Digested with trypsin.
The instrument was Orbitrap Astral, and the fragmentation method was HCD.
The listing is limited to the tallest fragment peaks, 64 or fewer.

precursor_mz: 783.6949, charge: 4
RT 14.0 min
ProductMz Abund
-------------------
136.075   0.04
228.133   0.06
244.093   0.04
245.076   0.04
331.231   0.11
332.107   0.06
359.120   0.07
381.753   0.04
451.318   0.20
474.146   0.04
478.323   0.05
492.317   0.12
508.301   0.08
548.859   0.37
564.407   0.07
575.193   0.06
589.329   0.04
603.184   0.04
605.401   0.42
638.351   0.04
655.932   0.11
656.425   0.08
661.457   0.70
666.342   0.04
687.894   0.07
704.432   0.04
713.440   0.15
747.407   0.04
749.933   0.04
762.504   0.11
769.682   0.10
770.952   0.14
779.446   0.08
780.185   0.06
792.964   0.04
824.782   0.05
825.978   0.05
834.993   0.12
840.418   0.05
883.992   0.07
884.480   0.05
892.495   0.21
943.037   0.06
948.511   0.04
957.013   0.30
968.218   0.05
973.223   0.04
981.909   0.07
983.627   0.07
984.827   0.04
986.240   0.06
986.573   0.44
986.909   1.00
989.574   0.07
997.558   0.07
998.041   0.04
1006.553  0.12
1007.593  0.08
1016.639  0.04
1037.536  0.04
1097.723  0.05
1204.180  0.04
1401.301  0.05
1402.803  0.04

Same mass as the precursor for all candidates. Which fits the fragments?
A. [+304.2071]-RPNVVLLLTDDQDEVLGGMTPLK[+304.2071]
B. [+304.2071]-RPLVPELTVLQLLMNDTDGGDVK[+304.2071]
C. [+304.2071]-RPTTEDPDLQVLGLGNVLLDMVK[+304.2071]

Final answer: A, [+304.2071]-RPNVVLLLTDDQDEVLGGMTPLK[+304.2071]. b and y ions matched: 18 for A, 2 for B and 1 for C.

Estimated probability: 0.98
Peak assignments: 451.32 y(1) +K[+304.2071], 564.41 y(2) +L, 661.46 y(3) +P, 331.23 y(3)^2, 762.50 y(4) +T, 381.75 y(4)^2, 1007.59 y(7) +GGM, 983.63 b(6), 492.32 b(6)^2, 548.86 b(7)^2 +L, 605.40 b(8)^2 +L, 655.93 b(9)^2 +T, 713.44 b(10)^2 +D, 770.95 b(11)^2 +D, 834.99 b(12)^2 +Q, 892.50 b(13)^2 +D, 957.01 b(14)^2 +E, 1006.55 b(15)^2 +V, 989.57 y(7)-H2O, 704.43 b(10)-H2O^2, 825.98 b(12)-H2O^2, 883.99 b(13)-NH3^2, 948.51 b(14)-NH3^2, 997.56 b(15)-H2O^2, 998.04 b(15)-NH3^2, 779.45 parent-NH3^4, 228.13 internal LGG, 244.09 internal DQ, 245.08 internal DE, 332.11 internal TDD, 359.12 internal DDQ, 474.15 internal DDQD